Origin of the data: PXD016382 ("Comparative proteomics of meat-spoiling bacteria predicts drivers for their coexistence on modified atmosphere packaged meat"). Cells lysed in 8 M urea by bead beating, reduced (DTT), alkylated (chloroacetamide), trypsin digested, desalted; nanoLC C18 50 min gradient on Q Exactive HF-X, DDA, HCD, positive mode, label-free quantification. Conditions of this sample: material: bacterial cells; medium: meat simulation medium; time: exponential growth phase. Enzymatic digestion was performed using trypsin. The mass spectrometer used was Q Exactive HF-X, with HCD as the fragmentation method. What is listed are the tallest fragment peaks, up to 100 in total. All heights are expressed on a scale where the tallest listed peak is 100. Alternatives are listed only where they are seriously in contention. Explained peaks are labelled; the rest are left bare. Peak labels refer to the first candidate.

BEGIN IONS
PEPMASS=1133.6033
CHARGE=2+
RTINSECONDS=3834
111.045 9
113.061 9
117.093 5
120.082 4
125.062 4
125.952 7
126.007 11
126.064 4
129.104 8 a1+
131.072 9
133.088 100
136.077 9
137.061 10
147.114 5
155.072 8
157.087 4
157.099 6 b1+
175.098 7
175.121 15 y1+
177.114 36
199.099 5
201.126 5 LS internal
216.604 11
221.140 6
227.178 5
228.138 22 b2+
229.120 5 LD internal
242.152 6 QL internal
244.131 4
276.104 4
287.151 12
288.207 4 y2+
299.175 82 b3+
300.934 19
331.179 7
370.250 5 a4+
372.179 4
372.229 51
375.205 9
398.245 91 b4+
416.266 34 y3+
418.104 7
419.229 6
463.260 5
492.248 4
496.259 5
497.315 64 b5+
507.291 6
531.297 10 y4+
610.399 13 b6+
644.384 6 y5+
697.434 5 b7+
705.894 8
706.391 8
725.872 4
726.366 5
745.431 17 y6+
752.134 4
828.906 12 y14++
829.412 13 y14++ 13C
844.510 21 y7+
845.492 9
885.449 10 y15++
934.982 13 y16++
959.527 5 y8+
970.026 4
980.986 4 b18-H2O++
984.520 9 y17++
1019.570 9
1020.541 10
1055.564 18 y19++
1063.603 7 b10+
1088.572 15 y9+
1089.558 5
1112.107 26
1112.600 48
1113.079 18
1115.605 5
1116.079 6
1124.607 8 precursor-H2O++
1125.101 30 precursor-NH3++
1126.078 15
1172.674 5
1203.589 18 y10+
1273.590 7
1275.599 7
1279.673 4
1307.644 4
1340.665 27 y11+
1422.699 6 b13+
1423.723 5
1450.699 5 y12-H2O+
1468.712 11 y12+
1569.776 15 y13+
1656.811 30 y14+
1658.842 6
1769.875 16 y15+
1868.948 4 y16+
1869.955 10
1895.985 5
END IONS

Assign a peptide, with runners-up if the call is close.
(carb)-IAAVVLSTQHDEDVTLDQLR (prob. 0.90)